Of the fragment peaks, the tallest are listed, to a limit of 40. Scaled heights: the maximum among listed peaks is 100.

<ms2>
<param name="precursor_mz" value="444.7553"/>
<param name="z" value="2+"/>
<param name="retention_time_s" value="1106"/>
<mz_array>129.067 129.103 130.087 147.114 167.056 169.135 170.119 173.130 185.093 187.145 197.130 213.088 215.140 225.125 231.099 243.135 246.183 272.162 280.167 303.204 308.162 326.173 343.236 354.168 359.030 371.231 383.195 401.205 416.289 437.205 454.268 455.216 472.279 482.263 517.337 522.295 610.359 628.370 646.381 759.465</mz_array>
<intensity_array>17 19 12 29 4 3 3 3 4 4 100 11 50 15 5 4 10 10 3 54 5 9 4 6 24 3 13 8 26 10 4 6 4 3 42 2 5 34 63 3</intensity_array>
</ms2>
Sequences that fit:
1. EIETLGVK (prob. 0.99)
Modified residues: none
Elemental formula: C39H69N9O14
Backbone bonds with an ion: 7 of 7
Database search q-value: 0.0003
Neutral mass: 887.496 Da
Stretches of unproven order: none
Explained peaks: 129.103 = y1-18; 130.087 = y1-17; 147.114 = y1; 213.088 = ET-18 internal; 215.140 = a2; 225.125 = b2-18; 231.099 = ET internal; 243.135 = b2; 246.183 = y2; 272.162 = TLG internal; 303.204 = y3; 354.168 = b3-18; 371.231 = y7-18^2+; 401.205 = ETLG internal; 416.289 = y4; 455.216 = b4-18; 517.337 = y5; 628.370 = y6-18; 646.381 = y6; 759.465 = y7

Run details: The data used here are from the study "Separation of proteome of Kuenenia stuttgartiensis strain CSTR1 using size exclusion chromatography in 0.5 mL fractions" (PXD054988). Taxon: Candidatus Kuenenia stuttgartensis. Sample conditions: run type: fraction series; strain: CSTR1; material: cell extract; extract: size exclusion fraction F3 (0.5 mL); fraction: F3. Digestion was done with trypsin. Instrument: Orbitrap Fusion; fragmentation: HCD.